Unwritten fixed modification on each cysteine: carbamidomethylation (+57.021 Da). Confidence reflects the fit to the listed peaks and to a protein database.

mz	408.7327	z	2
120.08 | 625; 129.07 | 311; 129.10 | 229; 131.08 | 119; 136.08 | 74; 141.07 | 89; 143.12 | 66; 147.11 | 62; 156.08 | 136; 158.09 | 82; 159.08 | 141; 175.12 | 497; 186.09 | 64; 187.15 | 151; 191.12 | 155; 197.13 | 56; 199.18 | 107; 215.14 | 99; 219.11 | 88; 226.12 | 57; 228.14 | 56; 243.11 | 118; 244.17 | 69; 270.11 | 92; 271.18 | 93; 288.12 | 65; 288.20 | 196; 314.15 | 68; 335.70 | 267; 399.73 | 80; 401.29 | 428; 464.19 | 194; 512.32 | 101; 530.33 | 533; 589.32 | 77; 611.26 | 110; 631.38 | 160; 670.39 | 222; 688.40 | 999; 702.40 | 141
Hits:
1. GAGTELLR (prob. 99%)
Modifications: none
Formula: C34H61N11O12
Theoretical neutral mass: 815.4501 Da
Mass error: +0.9 ppm
Bonds covered: 6 of 7
Source protein: Putative VacJ lipoprotein (vacJ, Q1Q2A2)
Residues: 201-208
Species: Kuenenia stuttgartiensis
Stretches of unproven order: G1-A2
Identified fragments:
120.08 | 625 ?; 129.07 | 311 b2; 129.10 | 229 ?; 131.08 | 119 int. GT-CO; 136.08 | 74 ?; 141.07 | 89 int. GT-H2O; 143.12 | 66 ?; 147.11 | 62 ?; 156.08 | 136 ?; 158.09 | 82 a3; 159.08 | 141 int. GT; 175.12 | 497 y1; 186.09 | 64 b3; 187.15 | 151 ?; 191.12 | 155 ?; 197.13 | 56 ?; 199.18 | 107 ?; 215.14 | 99 ?; 219.11 | 88 ?; 226.12 | 57 ?; 228.14 | 56 ?; 243.11 | 118 ?; 244.17 | 69 ?; 270.11 | 92 int. GTE-H2O; 271.18 | 93 y2-NH3; 288.12 | 65 int. GTE; 288.20 | 196 y2; 314.15 | 68 ?; 335.70 | 267 y6-H2O 2+; 399.73 | 80 precursor-H2O 2+; 401.29 | 428 y3; 464.19 | 194 ?; 512.32 | 101 y4-H2O; 530.33 | 533 y4; 589.32 | 77 ?; 611.26 | 110 ?; 631.38 | 160 y5; 670.39 | 222 y6-H2O; 688.40 | 999 y6; 702.40 | 141 ?

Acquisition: Organism: Candidatus Kuenenia stuttgartensis. Conditions of this sample: run type: fraction series; strain: CSTR1; material: cell extract; extract: size exclusion fraction F3 (0.5 mL); fraction: F3. Peptides were produced with trypsin as the protease. Fragmentation by HCD; spectra measured on Orbitrap Fusion.